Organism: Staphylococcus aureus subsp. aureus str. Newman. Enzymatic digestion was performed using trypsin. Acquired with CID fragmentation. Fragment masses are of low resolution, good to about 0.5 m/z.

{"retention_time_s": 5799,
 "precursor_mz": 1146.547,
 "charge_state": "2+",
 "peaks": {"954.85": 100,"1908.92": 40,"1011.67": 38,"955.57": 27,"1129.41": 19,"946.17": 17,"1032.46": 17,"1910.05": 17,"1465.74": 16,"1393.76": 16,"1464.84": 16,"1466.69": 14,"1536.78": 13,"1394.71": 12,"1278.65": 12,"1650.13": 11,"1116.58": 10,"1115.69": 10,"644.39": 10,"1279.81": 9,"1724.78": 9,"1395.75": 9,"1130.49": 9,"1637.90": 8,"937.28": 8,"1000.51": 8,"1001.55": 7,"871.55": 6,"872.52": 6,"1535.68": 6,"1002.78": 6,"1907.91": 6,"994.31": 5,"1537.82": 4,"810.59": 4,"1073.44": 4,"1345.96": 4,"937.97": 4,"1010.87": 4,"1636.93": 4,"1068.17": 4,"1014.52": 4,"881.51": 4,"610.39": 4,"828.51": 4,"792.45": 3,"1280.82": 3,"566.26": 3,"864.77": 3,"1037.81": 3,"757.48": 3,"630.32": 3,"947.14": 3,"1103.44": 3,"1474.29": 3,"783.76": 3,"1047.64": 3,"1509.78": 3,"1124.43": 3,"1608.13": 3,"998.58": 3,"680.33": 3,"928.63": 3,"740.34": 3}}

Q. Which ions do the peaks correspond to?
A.
- y5, 644.39
- y7 +NL, 871.55
- y8 +E, 1000.51
- y9 +D, 1115.69
- y10 +Y, 1278.65
- y11 +D, 1393.76
- y12 +A, 1464.84
- y14 +TA, 1636.93
- y17 +PSS, 1907.91
- y17++, 954.85
- y20++ +ALL, 1103.44
- b9, 828.51
- b11 +AD, 1014.52
- b9-H2O, 810.59
- b10-H2O, 881.51
- y10 13C, 1279.81
- y11 13C, 1394.71
- y12 13C, 1465.74

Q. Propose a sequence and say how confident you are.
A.
- SALLPSSTAADYDENLNNNFK(+8.01) - confident

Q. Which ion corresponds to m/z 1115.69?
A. m/z 1115.69 is y9: the last 9 residues (DENLNNNFK), charge 1+.

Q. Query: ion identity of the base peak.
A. The identity of the m/z 954.85 peak is y17++: the last 17 residues (PSSTAADYDENLNNNFK), charge 2+.